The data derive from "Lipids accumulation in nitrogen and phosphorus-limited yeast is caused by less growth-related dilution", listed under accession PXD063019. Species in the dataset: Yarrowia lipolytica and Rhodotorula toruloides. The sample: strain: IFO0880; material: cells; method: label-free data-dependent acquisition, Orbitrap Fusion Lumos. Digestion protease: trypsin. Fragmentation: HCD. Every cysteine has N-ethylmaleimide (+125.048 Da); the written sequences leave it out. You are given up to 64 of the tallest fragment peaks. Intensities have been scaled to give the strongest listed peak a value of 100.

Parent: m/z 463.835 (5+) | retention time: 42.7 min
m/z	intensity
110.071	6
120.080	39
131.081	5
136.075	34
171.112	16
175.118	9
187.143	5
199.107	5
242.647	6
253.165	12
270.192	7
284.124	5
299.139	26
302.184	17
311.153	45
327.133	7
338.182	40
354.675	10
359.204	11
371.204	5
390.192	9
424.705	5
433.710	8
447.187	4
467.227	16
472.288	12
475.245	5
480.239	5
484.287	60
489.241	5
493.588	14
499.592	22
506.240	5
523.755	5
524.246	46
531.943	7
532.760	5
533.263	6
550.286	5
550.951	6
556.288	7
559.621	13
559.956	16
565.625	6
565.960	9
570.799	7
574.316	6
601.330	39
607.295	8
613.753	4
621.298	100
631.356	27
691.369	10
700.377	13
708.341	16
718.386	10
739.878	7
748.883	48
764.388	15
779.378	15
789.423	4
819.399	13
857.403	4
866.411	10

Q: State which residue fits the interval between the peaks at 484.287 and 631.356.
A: Gap: 147.069 | Match: phenylalanine (F) | Residue mass: 147.068

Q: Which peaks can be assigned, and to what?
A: H immonium (110.071), F immonium (120.080), Y immonium (136.075), int. PT-CO (171.112), y_1 (175.118), int. PT (199.107), b_4^2 (242.647), b_2-NH3 (253.165), b_2 (270.192), int. PGE (284.124), y_5^2 (311.153), y_2 (338.182), int. TTR (359.204), int. RVD (371.204), int. PGEY (447.187), y_3 (467.227), b_4 (484.287), b_13^3 (499.592), y_4-H2O (506.240), y_4 (524.246), b_14^3 (531.943), y_14^3 (533.263), b_15^3 (565.625), b_15^3 isotope (565.960), b_10^2 (574.316), y_5 (621.298), b_5 (631.356), b_12^2 (691.369), b_6-H2O (700.377), b_6 (718.386), b_13-H2O^2 (739.878), b_13^2 (748.883), b_7 (789.423), y_7 (819.399)

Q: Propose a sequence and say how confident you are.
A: {"LRVDFSATTRPHDPTPGEYR": "near certain"}

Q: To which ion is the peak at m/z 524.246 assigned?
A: The signal at m/z 524.246 is annotated y_4: the last 4 residues (GEYR), charge 1+.

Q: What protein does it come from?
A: Transformer-2 protein (Rt10032_c12g4690, A0A511KJY3, Rhodotorula toruloides), residues 123 to 142; the same sequence is also encoded elsewhere (other genes: 2).

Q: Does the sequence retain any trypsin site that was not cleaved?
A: The count is 1, after R2.

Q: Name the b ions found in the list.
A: b2, b4, b5, b6, b7, b10, b12, b13, b14 and b15.